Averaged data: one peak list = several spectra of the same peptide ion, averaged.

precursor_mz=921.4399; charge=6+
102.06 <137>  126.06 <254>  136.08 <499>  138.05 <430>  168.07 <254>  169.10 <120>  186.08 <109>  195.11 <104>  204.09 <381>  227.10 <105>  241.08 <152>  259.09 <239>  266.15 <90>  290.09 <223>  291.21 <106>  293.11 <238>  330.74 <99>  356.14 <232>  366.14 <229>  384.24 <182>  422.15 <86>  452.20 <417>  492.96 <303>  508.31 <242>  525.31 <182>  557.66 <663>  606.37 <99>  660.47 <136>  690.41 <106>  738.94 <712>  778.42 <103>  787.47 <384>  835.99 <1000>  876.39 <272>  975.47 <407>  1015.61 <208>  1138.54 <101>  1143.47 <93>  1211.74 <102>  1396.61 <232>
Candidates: {"[iTRAQ4plex]-VAS[Phospho]PPAEVYEEPEEVTAEEEEPAPAVEEEEYEAPPPPAPVPEEPK[iTRAQ4plex]K[iTRAQ4plex]": "good, 90%"}
Monoisotopic mass: 5522.5959 Da
Share of listed intensity explained: 76%
Organism: Mus musculus
Fragment matches:
102.06 → imm(E)
136.08 → imm(Y)
169.10 → internal PA
195.11 → internal PP
227.10 → internal EP
241.08 → internal EE-H2O
259.09 → internal EE
266.15 → internal PPA
291.21 → y1
293.11 → internal YE
330.74 → y3^2
356.14 → internal EEP
384.24 → b3-H3PO4
422.15 → internal YEE
492.96 → y11^3
508.31 → y6^2
525.31 → y12^3
557.66 → y13^3
606.37 → y8^2
660.47 → y3
690.41 → y10^2
738.94 → y11^2
778.42 → b7-H3PO4
787.47 → y12^2
835.99 → y13^2
876.39 → b7
975.47 → b8
1015.61 → y6
1138.54 → b9
1211.74 → y8
1396.61 → b11

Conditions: Sampled organism(s): Mus musculus. The experiment used HCD for fragmentation.